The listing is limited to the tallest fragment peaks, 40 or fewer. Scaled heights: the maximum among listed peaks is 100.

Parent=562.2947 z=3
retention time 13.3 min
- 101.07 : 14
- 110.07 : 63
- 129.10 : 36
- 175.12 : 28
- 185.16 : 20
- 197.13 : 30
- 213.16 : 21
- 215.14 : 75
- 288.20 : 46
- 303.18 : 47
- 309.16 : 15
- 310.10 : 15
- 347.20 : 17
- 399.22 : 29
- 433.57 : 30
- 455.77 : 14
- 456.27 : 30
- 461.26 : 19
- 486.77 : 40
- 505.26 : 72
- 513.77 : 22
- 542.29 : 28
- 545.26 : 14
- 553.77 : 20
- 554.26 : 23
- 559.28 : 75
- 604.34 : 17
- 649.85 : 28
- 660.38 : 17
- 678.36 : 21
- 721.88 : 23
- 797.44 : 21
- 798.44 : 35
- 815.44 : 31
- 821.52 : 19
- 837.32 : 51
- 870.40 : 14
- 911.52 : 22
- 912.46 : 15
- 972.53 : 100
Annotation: y9 (972.53) | y9(2+) (486.77) | y12(2+) +PTQ (649.85) | y13(2+) +G (678.36) | y14(2+) +S (721.88) | y1-18 (129.10) | y10-17(2+) (542.29) | a2 (215.14) | immonium Q (101.07)
Proposed peptide: ELSGPTQPGVQKMNAK
Probability: 0.90
Modified residues: none | Elemental formula: C71H121N21O24S | Monoisotopic mass: 1683.8614 Da | Error: +0.5 ppm | Explained intensity: 29% | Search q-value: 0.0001 | Protein match: PDZ domain-containing protein (Amuc_2107, B2UPN8) | Observed mass: 1683.862 Da | Residues whose order the peaks leave open: E1-L2, P5-Q7, P8-K16

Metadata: The sample was sourced from Akkermansia muciniphila ATCC BAA-835. Sample details: strain: MucT (ATCC BAA-835); material: cells; medium: basal medium; treatment: vehicle control; time: 12 h. Proteolytic enzyme: trypsin. For these measurements the instrument was Orbitrap Exploris 480 and fragmentation was done by HCD.